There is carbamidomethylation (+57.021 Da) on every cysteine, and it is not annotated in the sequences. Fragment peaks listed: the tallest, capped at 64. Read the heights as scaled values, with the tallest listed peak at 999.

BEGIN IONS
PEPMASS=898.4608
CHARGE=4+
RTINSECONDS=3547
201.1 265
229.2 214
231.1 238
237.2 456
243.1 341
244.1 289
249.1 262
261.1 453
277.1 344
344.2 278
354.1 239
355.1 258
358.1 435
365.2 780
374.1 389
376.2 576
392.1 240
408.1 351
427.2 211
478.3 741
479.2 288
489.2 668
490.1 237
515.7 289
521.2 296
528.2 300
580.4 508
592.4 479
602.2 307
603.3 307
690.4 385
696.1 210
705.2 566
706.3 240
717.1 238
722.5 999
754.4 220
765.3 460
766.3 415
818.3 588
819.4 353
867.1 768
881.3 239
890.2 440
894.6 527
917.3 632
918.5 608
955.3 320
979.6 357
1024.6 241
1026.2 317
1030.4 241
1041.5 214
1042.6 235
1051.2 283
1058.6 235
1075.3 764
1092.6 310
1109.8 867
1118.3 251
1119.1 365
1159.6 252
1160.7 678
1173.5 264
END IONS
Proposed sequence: VHQLPEGGVLEIDYLRDNVSISDFEYLDLNK (99%)
Theoretical neutral mass: 3589.7940 Da; Precursor error: +5.6 ppm; Explained intensity: 40%; Bond coverage: 15 of 30; Protein's organism: Bacillus subtilis; Neutral mass: 3589.814 Da; Stretches of unproven order: V1-H2, P5-G8, I12-V19, I21-D23, F24-E25, N30-K31
Identified fragments: 722.5 (y12^2), 365.2 (b3), 478.3 (b4), 489.2 (y4), 917.3 (b9), 818.3 (b8), 580.4 (b11^2), 765.3 (y6), 237.2 (b2), 261.1 (y2), 374.1 (y3), 1119.1 (y29^3), 819.4 (b8 13C), 243.1 (y2-18), 602.2 (y5), 521.2 (y8^2), 515.7 (b10^2), 479.2 (b4 13C), 1159.6 (b11), 1118.3 (b20^2), 1030.4 (b10), 490.1 (y4 13C), 1041.5 (y8)

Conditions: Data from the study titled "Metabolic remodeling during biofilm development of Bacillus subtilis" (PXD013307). The sample material stems from Bacillus subtilis subsp. subtilis NCIB 3610 = ATCC 6051 = DSM 10. Cell pellets lysed in 6 M guanidine HCl with heating, methanol precipitation, reduction/alkylation (TCEP/CAA) in urea, overnight trypsin digestion, Strata-X desalting; peptides analysed by nanoLC-MS/MS on Orbitrap instruments. Cleaved with trypsin. Frag. method: HCD. Low-resolution MS/MS; allow 0.5 m/z on fragment masses.